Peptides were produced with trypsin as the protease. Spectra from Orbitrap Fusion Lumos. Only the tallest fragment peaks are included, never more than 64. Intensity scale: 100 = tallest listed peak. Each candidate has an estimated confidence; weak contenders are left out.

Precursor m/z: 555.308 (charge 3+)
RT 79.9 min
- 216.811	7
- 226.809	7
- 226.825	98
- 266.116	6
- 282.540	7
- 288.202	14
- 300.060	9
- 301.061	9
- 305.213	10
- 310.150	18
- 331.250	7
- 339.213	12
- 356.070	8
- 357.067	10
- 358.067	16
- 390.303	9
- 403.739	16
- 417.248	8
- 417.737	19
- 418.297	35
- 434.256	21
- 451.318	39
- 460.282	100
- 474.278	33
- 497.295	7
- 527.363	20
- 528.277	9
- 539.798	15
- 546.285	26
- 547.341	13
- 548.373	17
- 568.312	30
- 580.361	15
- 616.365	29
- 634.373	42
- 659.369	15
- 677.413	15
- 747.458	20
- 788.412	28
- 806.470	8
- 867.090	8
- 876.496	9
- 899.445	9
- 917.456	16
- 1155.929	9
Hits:
1. (tmtpro)-ELSLEEIEEIR [99%]
Modified residues: a TMTpro tag on the N-terminus; Chemical formula: C66[13C]7H123N15[15N]2O26; Explained intensity: 31%; Measured neutral mass: 1662.902 Da; Stretches of unproven order: I10-R11
Peaks accounted for:
- 216.811	7 <none>
- 226.809	7 <none>
- 226.825	98 <none>
- 266.116	6 <none>
- 282.540	7 <none>
- 288.202	14 <y2>
- 300.060	9 <none>
- 301.061	9 <none>
- 305.213	10 <whole tag>
- 310.150	18 <none>
- 331.250	7 <none>
- 339.213	12 <none>
- 356.070	8 <none>
- 357.067	10 <none>
- 358.067	16 <none>
- 390.303	9 <none>
- 403.739	16 <none>
- 417.248	8 <y3>
- 417.737	19 <none>
- 418.297	35 <none>
- 434.256	21 <b1>
- 451.318	39 <none>
- 460.282	100 <none>
- 474.278	33 <none>
- 497.295	7 <none>
- 527.363	20 <none>
- 528.277	9 <y4-H2O>
- 539.798	15 <none>
- 546.285	26 <y4>
- 547.341	13 <b2>
- 548.373	17 <none>
- 568.312	30 <none>
- 580.361	15 <none>
- 616.365	29 <b3-H2O>
- 634.373	42 <b3>
- 659.369	15 <y5>
- 677.413	15 <none>
- 747.458	20 <b4>
- 788.412	28 <y6>
- 806.470	8 <none>
- 867.090	8 <none>
- 876.496	9 <b5>
- 899.445	9 <y7-H2O>
- 917.456	16 <y7>
- 1155.929	9 <none>